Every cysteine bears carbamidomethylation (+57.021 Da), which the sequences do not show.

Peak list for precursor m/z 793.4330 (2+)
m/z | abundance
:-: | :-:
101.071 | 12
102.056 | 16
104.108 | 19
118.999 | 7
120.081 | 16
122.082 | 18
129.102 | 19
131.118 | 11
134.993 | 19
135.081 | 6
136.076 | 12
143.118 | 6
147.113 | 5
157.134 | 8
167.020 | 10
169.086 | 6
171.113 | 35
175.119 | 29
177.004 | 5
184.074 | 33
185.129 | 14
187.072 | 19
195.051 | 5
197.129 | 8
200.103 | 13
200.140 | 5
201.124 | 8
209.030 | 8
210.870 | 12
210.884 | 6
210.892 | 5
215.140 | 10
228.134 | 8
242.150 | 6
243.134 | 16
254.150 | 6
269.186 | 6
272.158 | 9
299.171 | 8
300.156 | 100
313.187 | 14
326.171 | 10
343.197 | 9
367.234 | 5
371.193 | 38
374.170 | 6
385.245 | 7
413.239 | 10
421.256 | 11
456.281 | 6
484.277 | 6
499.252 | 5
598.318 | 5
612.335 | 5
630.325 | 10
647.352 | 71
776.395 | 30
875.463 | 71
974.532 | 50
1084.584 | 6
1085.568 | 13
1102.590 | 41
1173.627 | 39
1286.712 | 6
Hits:
- IGELAQVVEPEFVR | confident
Elemental formula: C72H116N18O22 | Calculated monoisotopic mass: 1584.8512 Da | Mass error: +0.2 ppm | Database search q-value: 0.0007
Annotated peaks: 175.119 = y1 | 421.256 = y3 | 647.352 = y5 | 776.395 = y6 | 875.463 = y7 | 974.532 = y8 | 1102.590 = y9 | 1173.627 = y10 | 1286.712 = y11 | 171.113 = b2 | 300.156 = b3 | 413.239 = b4 | 484.277 = b5 | 612.335 = b6 | 630.325 = y5-NH3 | 1084.584 = y9-H2O | 1085.568 = y9-NH3 | 143.118 = a2 | 272.158 = a3 | 385.245 = a4 | 456.281 = a5 | 157.134 = int. LA-CO | 185.129 = int. LA | 187.072 = int. GE | 200.103 = int. AQ | 200.140 = int. QV-CO | 215.140 = int. EL-CO | 228.134 = int. QV | 243.134 = int. EL | 299.171 = int. AQV | 313.187 = int. LAQ | 326.171 = int. VEP | 371.193 = int. GELA | 374.170 = int. PEF | 101.071 = imm Q | 102.056 = imm E | 120.081 = imm F

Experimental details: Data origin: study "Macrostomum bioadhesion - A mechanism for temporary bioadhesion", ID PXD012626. Origin (species): Macrostomum lignano. The sample: strain: DV1. Digestion: trypsin. Fragmentation was carried out by HCD, with Q Exactive as the instrument.